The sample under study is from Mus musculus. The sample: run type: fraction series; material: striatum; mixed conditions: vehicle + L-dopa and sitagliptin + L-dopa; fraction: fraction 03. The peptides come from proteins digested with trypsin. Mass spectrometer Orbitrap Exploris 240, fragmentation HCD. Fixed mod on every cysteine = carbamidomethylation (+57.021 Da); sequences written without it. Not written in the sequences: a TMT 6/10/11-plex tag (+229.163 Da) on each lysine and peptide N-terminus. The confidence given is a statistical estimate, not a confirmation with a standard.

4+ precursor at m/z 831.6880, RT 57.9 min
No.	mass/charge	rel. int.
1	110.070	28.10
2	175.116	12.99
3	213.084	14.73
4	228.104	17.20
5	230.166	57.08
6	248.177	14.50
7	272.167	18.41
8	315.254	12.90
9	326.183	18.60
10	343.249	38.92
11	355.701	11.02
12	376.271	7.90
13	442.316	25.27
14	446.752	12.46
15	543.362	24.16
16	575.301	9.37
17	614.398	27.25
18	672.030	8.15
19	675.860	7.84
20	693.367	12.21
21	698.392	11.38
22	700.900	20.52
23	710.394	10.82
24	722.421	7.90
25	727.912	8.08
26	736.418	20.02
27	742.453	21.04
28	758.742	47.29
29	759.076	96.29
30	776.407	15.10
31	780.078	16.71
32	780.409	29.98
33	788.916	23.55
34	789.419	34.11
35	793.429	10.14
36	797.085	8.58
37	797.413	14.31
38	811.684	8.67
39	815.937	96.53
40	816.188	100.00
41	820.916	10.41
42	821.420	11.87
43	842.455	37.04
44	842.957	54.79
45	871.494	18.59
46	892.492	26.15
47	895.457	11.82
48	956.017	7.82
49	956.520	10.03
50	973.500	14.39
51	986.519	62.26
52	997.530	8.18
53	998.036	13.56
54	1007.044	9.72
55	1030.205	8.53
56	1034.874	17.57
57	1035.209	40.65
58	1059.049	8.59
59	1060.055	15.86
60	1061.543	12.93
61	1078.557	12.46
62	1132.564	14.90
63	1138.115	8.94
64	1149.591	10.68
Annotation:
y1+ +R: 175.116
y2+ +P: 272.167
y6+: 710.394
y6++: 355.701
y15++: 820.916
y20+++: 780.078
b1+ +I: 343.249
b2+ +V: 442.316
b3+ +T: 543.362
b4+ +A: 614.398
b5+ +Q: 742.453
b6+ +E: 871.494
b7+ +N[Deamidated]: 986.519
b9++ +GK: 700.900
b10++ +A: 736.418
b12++ +PD: 842.455
b14++ +VQ: 956.017
y6-NH3+: 693.367
y7-CH4SO+: 793.429
y8-CH4SO+: 892.492
y10-CH4SO+: 1078.557
y11-CH4SO+: 1149.591
y15-CH4SO++: 788.916
b10-NH3++: 727.912
b15-H2O++: 997.530
b15-NH3++: 998.036
a1+: 315.254
whole tag: 230.166
y20+++ isotope: 780.409
y15-CH4SO++ isotope: 789.419
y15++ isotope: 821.420
b12++ isotope: 842.957
b14++ isotope: 956.520
Interpretation: IVTAQEN[Deamidated]GKAPDVQTVAGEVM[Oxidation]GPQRPR
Confidence: high, 98%
Explained intensity: 50% | Bond coverage: 14 of 26 | Protein match: WD repeat-containing protein 44 (Wdr44, Q6NVE8) | Protein's organism: Mus musculus | Neutral mass: 3322.723 Da | Order taken from the database: G8-K9, P11-D12, V13-Q14, T15-M21, G22-R25